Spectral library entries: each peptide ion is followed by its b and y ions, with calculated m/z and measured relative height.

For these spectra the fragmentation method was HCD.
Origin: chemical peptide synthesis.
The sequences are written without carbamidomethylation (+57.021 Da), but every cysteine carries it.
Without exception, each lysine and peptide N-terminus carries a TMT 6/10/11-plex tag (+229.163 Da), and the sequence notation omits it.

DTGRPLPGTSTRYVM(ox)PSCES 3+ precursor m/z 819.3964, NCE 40
330.187=100 b4++
345.197=92 b1
503.266=47 b3
446.245=34 b2
579.208=33 y5
435.256=29 b6++
395.123=27 y3
606.333=25 b10++
562.817=22 b9++
106.050=18 y1
656.857=16 b11++
659.367=12 b4
734.907=12 b12++
816.439=11 b13++
378.714=10 b5++
512.293=10 b8++
865.973=8 b14++
235.092=7 y2
482.155=4 y4
483.782=4 b7++

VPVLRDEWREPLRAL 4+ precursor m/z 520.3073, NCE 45
329.239=100 b1
569.377=36 y5
520.804=26 y8++
525.360=26 b3
519.811=21 b7++
455.290=19 b6++
585.325=14 y9++
132.102=8 y1
460.936=8 b9+++
698.420=8 y6
426.291=7 b2
472.324=7 y4
503.951=7 b10+++
359.240=6 y3
397.776=6 b5++
583.997=6 y14+++
536.302=5 b11+++
612.851=5 b8++
642.838=5 y10++
203.139=4 y2
573.996=3 b12+++
638.444=3 b4
285.192=2 y5++
427.764=1 y7++
860.491=1 b12++

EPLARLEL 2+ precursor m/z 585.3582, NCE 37
359.213=100 b1
811.504=54 y7
398.748=48 b5++
569.350=35 b3
519.811=30 b7++
640.387=14 b4
456.266=8 b2
132.102=7 y1
455.290=7 b6++
261.145=5 y2
601.367=5 y5
406.255=3 y7++
530.330=3 y4
374.229=2 y3
714.451=2 y6

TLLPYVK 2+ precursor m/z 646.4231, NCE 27
735.460=100 y4
557.386=97 b3
444.302=29 b2
376.276=18 y1
848.544=15 y5
331.218=14 b1
961.628=7 y6
916.570=6 b6
475.344=5 y2
817.502=5 b5
638.407=3 y3

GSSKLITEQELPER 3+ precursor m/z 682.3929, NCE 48
175.119=100 y1
466.302=44 b5++
409.760=43 b4++
401.214=42 y3
514.298=40 y4
522.845=28 b6++
637.890=22 b8++
573.368=19 b7++
287.192=15 b1
374.224=13 b2
461.256=13 b3
771.400=12 y6
701.919=10 b9++
1001.490=8 y8
643.341=6 y5
900.442=5 y7
766.440=4 b10++
818.514=4 b4
931.598=4 b5
304.162=3 y2
1114.574=3 y9
1227.658=3 y10